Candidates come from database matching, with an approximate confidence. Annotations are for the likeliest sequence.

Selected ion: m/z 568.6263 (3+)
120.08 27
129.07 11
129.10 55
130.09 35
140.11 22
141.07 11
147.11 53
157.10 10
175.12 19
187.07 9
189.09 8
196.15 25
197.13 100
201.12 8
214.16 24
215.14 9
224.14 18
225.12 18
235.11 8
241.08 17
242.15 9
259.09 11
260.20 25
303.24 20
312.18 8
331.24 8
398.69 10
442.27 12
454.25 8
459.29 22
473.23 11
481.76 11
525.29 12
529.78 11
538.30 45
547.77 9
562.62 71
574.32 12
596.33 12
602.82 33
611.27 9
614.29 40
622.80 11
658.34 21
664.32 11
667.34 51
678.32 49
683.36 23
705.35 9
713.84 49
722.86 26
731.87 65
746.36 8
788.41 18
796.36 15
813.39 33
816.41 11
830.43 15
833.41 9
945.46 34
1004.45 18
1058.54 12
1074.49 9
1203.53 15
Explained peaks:
| m/z | ion |
|---|---|
| 147.11 | y1+ |
| 260.20 | y2+ |
| 331.24 | y3+ |
| 459.29 | y4+ |
| 574.32 | y5+ |
| 481.76 | y8++ |
| 538.30 | y9++ |
| 602.82 | y10++ |
| 667.34 | y11++ |
| 731.87 | y12++ |
| 788.41 | y13++ |
| 242.15 | b2+ |
| 129.10 | y1-H2O+ |
| 130.09 | y1-NH3+ |
| 442.27 | y4-NH3+ |
| 658.34 | y11-H2O++ |
| 722.86 | y12-H2O++ |
| 224.14 | b2-H2O+ |
| 225.12 | b2-NH3+ |
| 611.27 | b5-H2O+ |
| 614.29 | b10-H2O++ |
| 678.32 | b11-H2O++ |
| 713.84 | b12-H2O++ |
| 214.16 | a2+ |
| 562.62 | p-H2O+++ |
| 241.08 | int. EE-H2O |
| 259.09 | int. EE |
Call: QLEEELRTMDQALK [high, 99%]
Modified residues: none; Molecular formula: C71H122N20O26S; Share of listed intensity explained: 57%; Bonds covered: 11 of 13; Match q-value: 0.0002; Precursor neutral mass: 1702.857 Da

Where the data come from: The origin of the sample is Homo sapiens. Experimental condition: strain: U2OS; material: cells (histone gel bands from total extract). Enzyme used for proteolysis: trypsin. Fragment spectra were generated by HCD and measured on Q Exactive HF.